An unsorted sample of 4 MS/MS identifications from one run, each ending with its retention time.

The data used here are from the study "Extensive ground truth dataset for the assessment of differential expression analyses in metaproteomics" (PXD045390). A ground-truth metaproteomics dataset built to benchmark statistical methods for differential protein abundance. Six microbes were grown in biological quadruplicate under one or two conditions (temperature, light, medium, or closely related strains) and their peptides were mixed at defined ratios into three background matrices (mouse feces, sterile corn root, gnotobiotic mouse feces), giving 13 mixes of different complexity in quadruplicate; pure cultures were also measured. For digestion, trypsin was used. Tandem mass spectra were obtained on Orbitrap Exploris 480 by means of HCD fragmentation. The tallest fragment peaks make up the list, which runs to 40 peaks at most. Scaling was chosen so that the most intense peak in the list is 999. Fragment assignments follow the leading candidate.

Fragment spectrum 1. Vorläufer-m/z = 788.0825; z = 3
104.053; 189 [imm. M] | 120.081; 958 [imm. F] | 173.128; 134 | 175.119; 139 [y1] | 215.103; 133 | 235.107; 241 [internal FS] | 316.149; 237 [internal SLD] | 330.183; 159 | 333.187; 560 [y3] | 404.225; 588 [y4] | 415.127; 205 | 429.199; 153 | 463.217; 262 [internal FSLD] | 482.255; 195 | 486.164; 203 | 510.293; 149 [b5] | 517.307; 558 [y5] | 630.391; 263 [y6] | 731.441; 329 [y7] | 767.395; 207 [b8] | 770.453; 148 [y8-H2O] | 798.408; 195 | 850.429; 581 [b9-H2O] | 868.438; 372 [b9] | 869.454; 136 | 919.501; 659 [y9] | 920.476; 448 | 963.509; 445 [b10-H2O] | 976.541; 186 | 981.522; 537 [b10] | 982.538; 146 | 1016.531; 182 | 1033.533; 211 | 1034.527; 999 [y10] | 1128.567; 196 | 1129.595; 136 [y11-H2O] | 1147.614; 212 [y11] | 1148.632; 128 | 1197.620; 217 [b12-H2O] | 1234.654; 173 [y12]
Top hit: VPEALADATIFSLDMGTLLAGTR
Reliability: secure
Elution time: 131.1 minutes

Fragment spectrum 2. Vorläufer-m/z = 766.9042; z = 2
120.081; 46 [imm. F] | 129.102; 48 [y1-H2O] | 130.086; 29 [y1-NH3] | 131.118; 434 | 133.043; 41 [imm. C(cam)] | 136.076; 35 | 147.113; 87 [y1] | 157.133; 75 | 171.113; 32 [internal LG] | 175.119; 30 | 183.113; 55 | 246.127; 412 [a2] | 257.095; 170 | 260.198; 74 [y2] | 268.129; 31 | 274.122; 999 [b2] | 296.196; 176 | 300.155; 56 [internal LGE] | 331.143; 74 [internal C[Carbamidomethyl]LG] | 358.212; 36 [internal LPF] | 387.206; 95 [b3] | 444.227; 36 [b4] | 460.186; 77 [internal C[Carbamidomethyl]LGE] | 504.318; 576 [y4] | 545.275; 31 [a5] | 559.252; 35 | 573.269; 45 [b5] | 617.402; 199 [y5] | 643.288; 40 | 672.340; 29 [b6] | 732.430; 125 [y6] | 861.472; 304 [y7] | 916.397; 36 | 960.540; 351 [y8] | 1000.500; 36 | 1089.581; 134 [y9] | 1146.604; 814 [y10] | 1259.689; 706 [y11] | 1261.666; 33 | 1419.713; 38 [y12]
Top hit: LC[Carbamidomethyl]LGEVEDLPFLK
Reliability: secure
Elution time: 120.5 minutes

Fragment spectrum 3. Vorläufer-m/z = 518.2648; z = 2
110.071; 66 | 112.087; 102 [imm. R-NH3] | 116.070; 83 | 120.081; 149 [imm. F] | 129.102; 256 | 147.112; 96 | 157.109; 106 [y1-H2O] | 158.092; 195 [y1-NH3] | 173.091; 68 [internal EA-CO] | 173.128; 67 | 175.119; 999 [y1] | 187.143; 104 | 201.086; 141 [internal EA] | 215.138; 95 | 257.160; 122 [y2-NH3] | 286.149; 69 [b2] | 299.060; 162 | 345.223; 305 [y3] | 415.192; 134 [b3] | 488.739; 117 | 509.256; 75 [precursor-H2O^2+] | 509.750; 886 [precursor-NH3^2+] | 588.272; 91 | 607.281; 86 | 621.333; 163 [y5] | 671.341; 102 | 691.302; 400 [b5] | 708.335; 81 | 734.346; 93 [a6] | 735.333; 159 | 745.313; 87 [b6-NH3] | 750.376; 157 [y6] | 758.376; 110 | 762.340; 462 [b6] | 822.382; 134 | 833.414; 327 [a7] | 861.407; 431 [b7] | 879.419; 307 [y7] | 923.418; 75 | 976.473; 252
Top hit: REEFEAVR
Reliability: secure
Elution time: 39.7 minutes

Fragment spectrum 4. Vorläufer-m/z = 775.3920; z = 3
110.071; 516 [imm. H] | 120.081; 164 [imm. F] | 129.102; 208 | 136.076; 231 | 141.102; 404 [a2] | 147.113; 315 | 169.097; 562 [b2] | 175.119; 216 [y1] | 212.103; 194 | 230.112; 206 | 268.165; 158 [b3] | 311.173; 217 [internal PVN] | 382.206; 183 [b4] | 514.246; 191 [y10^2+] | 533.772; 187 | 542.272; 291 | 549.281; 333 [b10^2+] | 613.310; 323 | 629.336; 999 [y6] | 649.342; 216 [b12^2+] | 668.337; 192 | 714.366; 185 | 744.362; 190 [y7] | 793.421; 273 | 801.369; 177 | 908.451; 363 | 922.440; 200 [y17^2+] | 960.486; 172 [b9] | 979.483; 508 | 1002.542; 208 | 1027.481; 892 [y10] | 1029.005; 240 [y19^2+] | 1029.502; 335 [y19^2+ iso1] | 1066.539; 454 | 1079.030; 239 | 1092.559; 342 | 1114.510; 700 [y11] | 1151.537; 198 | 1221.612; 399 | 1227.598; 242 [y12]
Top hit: APVNVNFFAHLSPADDPSAQAR
Reliability: probable
Elution time: 99.0 minutes